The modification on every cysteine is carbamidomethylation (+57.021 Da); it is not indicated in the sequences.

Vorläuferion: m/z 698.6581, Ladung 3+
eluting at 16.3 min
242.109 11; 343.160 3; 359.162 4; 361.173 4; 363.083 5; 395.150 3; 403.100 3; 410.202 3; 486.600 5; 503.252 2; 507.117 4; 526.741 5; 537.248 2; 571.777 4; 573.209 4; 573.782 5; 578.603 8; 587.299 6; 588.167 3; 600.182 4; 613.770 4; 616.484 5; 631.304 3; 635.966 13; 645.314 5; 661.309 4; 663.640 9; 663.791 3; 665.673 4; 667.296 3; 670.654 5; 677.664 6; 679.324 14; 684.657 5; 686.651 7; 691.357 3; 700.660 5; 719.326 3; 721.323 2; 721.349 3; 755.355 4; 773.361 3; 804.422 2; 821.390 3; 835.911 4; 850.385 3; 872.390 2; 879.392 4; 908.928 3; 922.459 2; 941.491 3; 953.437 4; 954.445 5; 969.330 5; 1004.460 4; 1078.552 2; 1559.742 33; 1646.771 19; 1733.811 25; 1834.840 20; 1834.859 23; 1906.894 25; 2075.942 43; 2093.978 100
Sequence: STATSSTTSQHHIM[Oxidation]GVYNR (99%)
Modified residues: oxidation on M14; Chemical formula: C85H136N28O32S; Calculated monoisotopic mass: 2092.9596 Da; Mass error: -3.4 ppm; Bonds covered: 10 of 18; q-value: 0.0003; Taxon: Caulobacter vibrioides; Order not fixed by the main ion series: S1-T2, S9-Q10, M14-R19
Fragment ions: precursor 2093.978, y13 1559.742, y15 1733.811, y16 1834.859, y14 1646.771, y11++ 679.324, y17+++ 635.966, b3-H2O 242.109, y9++ 571.777, b13-H2O++ 661.309, b4 361.173, y6 755.355, y17++ 953.437, b12++ 613.770, b4-H2O 343.160, y16-H2O++ 908.928, b8-H2O 719.326, y6-CH4SO 691.357, y8-CH4SO 941.491, y8++ 503.252, y9-CH4SO 1078.552

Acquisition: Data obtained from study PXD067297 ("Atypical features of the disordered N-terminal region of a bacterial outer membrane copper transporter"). Taxon: Caulobacter vibrioides NA1000. Conditions of this sample: strain: NA1000; medium: PYE. Cleavage enzyme: trypsin. Measurements were performed with timsTOF Pro as the instrument.